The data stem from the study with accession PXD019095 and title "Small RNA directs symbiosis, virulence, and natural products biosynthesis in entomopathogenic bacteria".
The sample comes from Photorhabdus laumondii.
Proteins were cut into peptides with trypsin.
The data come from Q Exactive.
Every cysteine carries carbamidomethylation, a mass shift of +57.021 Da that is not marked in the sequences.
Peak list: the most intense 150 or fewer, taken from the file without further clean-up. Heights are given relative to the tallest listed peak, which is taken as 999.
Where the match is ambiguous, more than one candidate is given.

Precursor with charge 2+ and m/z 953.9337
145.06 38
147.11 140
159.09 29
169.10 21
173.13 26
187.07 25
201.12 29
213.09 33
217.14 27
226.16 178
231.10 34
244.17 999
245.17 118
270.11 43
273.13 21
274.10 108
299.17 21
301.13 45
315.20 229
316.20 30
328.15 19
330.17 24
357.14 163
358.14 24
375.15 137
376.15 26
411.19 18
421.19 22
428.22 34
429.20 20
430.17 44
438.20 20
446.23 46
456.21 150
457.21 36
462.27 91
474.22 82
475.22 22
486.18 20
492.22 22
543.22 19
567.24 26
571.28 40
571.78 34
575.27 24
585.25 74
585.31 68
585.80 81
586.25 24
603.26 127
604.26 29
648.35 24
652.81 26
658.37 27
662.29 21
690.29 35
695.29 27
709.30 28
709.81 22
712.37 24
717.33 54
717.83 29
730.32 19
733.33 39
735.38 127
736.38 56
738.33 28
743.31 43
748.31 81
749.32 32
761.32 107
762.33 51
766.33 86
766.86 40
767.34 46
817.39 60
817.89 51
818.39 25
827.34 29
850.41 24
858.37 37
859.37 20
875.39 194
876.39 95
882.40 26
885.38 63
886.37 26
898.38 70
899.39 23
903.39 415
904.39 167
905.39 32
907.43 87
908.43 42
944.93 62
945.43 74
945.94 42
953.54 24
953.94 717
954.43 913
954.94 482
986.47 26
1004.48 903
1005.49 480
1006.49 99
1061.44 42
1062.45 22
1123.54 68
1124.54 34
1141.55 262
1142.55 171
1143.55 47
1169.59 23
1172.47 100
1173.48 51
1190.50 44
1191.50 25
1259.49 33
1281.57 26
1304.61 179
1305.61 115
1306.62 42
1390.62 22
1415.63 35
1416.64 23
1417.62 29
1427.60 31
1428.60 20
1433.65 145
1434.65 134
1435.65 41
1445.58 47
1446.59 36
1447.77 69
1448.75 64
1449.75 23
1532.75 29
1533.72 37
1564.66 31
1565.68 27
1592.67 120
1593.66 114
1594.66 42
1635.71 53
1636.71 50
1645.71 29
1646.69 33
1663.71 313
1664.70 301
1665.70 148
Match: SGETVEYHPGDSWFAPK
Reliability: 0.99
Next best: none in contention
Chemical formula: C87H119N21O28; Calculated monoisotopic mass: 1905.8533 Da; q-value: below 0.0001; Taxon: Photorhabdus laumondii; Precursor neutral mass: 1905.853 Da
Marked peaks: {"145.06": "b(2)", "147.11": "y(1)", "159.09": "imm(W)", "169.10": "int. AP", "173.13": "int. TV-CO", "187.07": "int. GE", "201.12": "int. TV", "213.09": "int. ET-H2O", "226.16": "y(2)-H2O", "231.10": "int. ET", "244.17": "y(2)", "245.17": "y(2) isotope", "270.11": "int. PGD", "273.13": "int. YH-CO", "274.10": "b(3)", "301.13": "int. YH", "315.20": "y(3)", "316.20": "y(3) isotope", "330.17": "int. ETV", "357.14": "b(4)-H2O", "358.14": "b(4)-H2O isotope", "375.15": "b(4)", "376.15": "b(4) isotope", "421.19": "int. SWF", "430.17": "int. EYH", "446.23": "a(5)", "456.21": "b(5)-H2O", "457.21": "b(5)-H2O isotope", "462.27": "y(4)", "474.22": "b(5)", "475.22": "b(5) isotope", "492.22": "int. SWFA", "543.22": "int. PGDSW", "571.28": "y(10) 2+", "571.78": "y(10) 2+ isotope", "575.27": "a(6)", "585.25": "b(6)-H2O", "586.25": "b(6)-H2O isotope", "603.26": "b(6)", "604.26": "b(6) isotope", "648.35": "y(5)", "652.81": "y(11) 2+", "690.29": "int. PGDSWF", "717.33": "y(12) 2+", "717.83": "y(12) 2+ isotope", "735.38": "y(6)", "736.38": "y(6) isotope", "738.33": "a(7)", "748.31": "b(7)-H2O", "749.32": "b(7)-H2O isotope", "766.33": "b(7)", "766.86": "y(13) 2+", "817.39": "y(14) 2+", "817.89": "y(14) 2+ isotope", "818.39": "y(14) 2+ 2nd isotope", "850.41": "y(7)", "875.39": "a(8)", "876.39": "a(8) isotope", "885.38": "b(8)-H2O", "886.37": "b(8)-H2O isotope", "903.39": "b(8)", "904.39": "b(8) isotope", "905.39": "b(8) 2nd isotope", "907.43": "y(8)", "908.43": "y(8) isotope", "944.93": "p-H2O 2+", "945.43": "p-H2O 2+ isotope", "945.94": "p-H2O 2+ 2nd isotope", "953.94": "p 2+", "954.43": "p 2+ isotope", "954.94": "p 2+ 2nd isotope", "986.47": "y(9)-H2O", "1004.48": "y(9)", "1005.49": "y(9) isotope", "1006.49": "y(9) 2nd isotope", "1123.54": "y(10)-H2O", "1124.54": "y(10)-H2O isotope", "1141.55": "y(10)", "1142.55": "y(10) isotope", "1143.55": "y(10) 2nd isotope", "1304.61": "y(11)", "1305.61": "y(11) isotope", "1306.62": "y(11) 2nd isotope", "1415.63": "y(12)-H2O", "1416.64": "y(12)-H2O isotope", "1427.60": "b(13)-H2O", "1428.60": "b(13)-H2O isotope", "1433.65": "y(12)", "1434.65": "y(12) isotope", "1435.65": "y(12) 2nd isotope", "1564.66": "a(14)", "1565.68": "a(14) isotope", "1592.67": "b(14)", "1593.66": "b(14) isotope", "1594.66": "b(14) 2nd isotope", "1635.71": "a(15)", "1636.71": "a(15) isotope", "1663.71": "b(15)", "1664.70": "b(15) isotope", "1665.70": "b(15) 2nd isotope"}